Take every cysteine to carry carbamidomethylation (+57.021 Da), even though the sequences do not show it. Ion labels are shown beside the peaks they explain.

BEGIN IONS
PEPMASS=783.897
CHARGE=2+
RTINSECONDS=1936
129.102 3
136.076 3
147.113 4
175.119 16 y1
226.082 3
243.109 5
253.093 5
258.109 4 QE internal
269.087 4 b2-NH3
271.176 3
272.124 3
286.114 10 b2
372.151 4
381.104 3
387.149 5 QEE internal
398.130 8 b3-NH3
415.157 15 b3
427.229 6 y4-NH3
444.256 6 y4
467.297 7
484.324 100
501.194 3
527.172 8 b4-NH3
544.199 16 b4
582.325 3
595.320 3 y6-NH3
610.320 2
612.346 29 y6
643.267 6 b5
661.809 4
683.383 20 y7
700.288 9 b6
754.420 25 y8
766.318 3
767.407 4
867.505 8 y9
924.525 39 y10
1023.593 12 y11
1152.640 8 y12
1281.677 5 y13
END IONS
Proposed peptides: {"(carb)-NQEEVGLAAPAPTAR": "99%"}
Modifications: carbamylation on the N-terminus; Cleavages seen: 10 of 14; Observed mass: 1565.779 Da

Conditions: Sample: Homo sapiens. Fragment ions were generated by HCD.